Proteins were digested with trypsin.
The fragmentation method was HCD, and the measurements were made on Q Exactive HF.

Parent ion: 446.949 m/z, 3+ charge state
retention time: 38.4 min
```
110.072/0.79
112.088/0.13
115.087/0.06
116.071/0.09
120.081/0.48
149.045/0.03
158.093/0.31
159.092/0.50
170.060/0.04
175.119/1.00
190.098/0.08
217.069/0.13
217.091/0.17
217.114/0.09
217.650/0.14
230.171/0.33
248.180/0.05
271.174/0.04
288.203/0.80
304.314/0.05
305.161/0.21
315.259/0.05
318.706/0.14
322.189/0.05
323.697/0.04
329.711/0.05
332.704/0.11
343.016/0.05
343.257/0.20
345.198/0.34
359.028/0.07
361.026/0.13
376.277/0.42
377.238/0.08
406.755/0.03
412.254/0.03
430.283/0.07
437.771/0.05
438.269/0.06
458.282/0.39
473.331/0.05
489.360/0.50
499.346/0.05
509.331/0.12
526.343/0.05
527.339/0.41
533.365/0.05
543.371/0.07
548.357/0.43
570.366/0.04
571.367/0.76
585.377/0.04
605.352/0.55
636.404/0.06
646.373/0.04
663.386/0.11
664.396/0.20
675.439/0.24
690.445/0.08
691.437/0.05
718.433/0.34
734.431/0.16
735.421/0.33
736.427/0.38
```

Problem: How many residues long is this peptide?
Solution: Residues: 7.

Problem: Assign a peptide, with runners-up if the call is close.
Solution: [+229.1629]-LPSHWLK[+229.1629]
Estimated confidence: highly likely, 95%
Runners-up: none

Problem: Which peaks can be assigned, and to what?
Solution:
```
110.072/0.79 immonium H
112.088/0.13 none
115.087/0.06 none
116.071/0.09 none
120.081/0.48 none
149.045/0.03 none
158.093/0.31 none
159.092/0.50 immonium W
170.060/0.04 none
175.119/1.00 none
190.098/0.08 none
217.069/0.13 none
217.091/0.17 none
217.114/0.09 none
217.650/0.14 none
230.171/0.33 cleaved tag
248.180/0.05 none
271.174/0.04 none
288.203/0.80 none
304.314/0.05 none
305.161/0.21 none
315.259/0.05 a1
318.706/0.14 none
322.189/0.05 none
323.697/0.04 b4-H2O++
329.711/0.05 y3-NH3++
332.704/0.11 b4++
343.016/0.05 none
343.257/0.20 b1
345.198/0.34 none
359.028/0.07 none
361.026/0.13 none
376.277/0.42 y1
377.238/0.08 none
406.755/0.03 y4++
412.254/0.03 none
430.283/0.07 none
437.771/0.05 none
438.269/0.06 none
458.282/0.39 none
473.331/0.05 none
489.360/0.50 y2
499.346/0.05 a3
509.331/0.12 b3-H2O
526.343/0.05 none
527.339/0.41 b3
533.365/0.05 none
543.371/0.07 none
548.357/0.43 none
570.366/0.04 none
571.367/0.76 none
585.377/0.04 none
605.352/0.55 none
636.404/0.06 a4
646.373/0.04 none
663.386/0.11 none
664.396/0.20 b4
675.439/0.24 y3
690.445/0.08 none
691.437/0.05 none
718.433/0.34 none
734.431/0.16 none
735.421/0.33 none
736.427/0.38 none
```

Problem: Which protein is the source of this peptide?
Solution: Polybromo 1 (Pbrm1, A0A8I5ZMW9), residues 1664 to 1670.

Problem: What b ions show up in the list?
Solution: b1, b3 and b4.